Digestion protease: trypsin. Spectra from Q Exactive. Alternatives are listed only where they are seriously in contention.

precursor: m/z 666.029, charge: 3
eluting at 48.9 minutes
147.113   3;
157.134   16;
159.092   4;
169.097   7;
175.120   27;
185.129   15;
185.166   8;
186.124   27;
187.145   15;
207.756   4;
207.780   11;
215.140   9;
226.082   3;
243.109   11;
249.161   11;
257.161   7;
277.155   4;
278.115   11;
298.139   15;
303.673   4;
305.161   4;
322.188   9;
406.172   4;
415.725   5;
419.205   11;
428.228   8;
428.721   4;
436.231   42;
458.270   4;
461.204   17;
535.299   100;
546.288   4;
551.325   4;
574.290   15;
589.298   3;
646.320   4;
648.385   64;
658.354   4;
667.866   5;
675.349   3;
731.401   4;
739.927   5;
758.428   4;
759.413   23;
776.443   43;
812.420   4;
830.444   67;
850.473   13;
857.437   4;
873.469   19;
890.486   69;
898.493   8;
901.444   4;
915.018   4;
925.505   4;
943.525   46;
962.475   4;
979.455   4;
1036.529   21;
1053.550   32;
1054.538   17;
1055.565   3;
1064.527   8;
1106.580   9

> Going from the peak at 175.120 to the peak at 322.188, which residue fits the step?
Observed difference: 147.068. Matching residue: phenylalanine (F). Residue mass: 147.068.

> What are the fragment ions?
* 175.120 = y_1
* 322.188 = y_2
* 436.231 = y_3
* 535.299 = y_4
* 648.385 = y_5
* 776.443 = y_6
* 890.486 = y_7
* 1053.550 = y_8
* 185.129 = b_2
* 830.444 = b_8
* 415.725 = b_8^2
* 943.525 = b_9
* 1106.580 = b_10
* 305.161 = y_2-NH3
* 419.205 = y_3-NH3
* 759.413 = y_6-NH3
* 1036.529 = y_8-NH3
* 157.134 = a_2
* 169.097 = int(PA)
* 186.124 = int(GK)
* 243.109 = int(NQ)
* 249.161 = int(YL-CO)
* 257.161 = int(AGK)
* 277.155 = int(YL)
* 278.115 = int(YN)
* 298.139 = int(PAE)
* 406.172 = int(YNQ)
* 461.204 = int(PAEY)
* 574.290 = int(PAEYL)

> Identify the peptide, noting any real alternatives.
LAGKPAEYLYNQLVNFR (very high, 99%)

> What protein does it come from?
C-type cytochrome (CO711_05645, A0AAQ2BMB8, Burkholderia cepacia), residues 78 to 94 (shared; other genes: 8).

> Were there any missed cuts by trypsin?
None.